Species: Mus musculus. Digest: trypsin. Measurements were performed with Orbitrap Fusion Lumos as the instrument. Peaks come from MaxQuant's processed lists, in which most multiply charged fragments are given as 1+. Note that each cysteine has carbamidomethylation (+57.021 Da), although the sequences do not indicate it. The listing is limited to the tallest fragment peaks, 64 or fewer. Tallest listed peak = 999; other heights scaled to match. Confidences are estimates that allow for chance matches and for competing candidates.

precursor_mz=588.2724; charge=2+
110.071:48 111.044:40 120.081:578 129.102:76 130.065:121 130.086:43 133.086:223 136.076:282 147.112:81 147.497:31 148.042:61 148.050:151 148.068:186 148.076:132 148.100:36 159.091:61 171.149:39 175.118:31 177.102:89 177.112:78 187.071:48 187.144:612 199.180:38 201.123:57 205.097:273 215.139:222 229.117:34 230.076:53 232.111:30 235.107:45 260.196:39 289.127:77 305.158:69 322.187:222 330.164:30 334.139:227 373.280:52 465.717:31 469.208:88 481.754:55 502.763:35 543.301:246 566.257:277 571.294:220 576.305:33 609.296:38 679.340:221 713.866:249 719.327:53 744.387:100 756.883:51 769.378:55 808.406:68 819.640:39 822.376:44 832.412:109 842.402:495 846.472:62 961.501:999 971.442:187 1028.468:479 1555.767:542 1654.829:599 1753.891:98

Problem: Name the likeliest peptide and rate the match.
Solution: FGEYIEDFR (99%)

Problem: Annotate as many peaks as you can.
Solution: 120.081 F immonium | 842.402 y6 | 1028.468 y8 | 136.076 Y immonium | 566.257 y4 | 205.097 b2 | 334.139 b3 | 322.187 y2 | 679.340 y5 | 971.442 y7 | 177.102 a2 | 305.158 y2-NH3 | 175.118 y1